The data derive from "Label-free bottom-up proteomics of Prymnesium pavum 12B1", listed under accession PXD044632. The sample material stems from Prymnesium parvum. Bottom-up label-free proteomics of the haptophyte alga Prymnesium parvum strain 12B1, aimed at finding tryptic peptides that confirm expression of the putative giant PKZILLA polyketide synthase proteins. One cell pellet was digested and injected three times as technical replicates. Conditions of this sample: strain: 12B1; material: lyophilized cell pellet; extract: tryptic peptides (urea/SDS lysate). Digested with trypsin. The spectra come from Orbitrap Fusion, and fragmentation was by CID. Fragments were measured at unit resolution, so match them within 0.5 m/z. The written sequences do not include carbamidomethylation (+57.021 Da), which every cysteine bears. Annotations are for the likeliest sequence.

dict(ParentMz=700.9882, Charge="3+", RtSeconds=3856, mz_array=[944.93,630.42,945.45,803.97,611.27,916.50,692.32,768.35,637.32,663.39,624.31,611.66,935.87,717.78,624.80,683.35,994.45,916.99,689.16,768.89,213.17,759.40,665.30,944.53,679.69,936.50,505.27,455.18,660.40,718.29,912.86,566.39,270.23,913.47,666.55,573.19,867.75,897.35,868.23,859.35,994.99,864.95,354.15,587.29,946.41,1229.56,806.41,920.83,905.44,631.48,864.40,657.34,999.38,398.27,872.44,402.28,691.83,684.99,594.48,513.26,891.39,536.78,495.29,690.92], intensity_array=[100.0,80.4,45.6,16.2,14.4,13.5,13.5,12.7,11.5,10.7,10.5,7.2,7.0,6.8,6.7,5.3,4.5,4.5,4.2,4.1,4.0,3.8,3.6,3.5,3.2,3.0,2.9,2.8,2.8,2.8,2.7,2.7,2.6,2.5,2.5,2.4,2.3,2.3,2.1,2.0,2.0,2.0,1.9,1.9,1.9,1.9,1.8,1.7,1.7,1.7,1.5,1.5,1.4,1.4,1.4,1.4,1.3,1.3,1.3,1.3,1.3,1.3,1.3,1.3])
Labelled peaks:
660.40 → y6+
624.80 → y11++
689.16 → y12++ +E
717.78 → y13++ +G
768.35 → y14++ +T
803.97 → y15++ +A
867.75 → y16++ +Q
916.50 → y17++ +P
611.27 → y17+++
944.93 → y18++ +G
630.42 → y18+++
994.45 → y19++ +V
213.17 → b2+ +IV
270.23 → b3+ +G
566.39 → b6+ +PQA
1229.56 → b12+
935.87 → y18-H2O++
Peptide call: IVGPQATGETCDIVM(ox)DHGGK, probability 0.99
Mods: oxidation on M15
Elemental formula: C86H141N25O32S2
Calculated monoisotopic mass: 2099.9616 Da
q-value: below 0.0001
From protein: ferredoxin--NADP(+) reductase (AB1Y20_018307, A0AB34JQG2)
Species: Prymnesium parvum
Observed mass: 2099.943 Da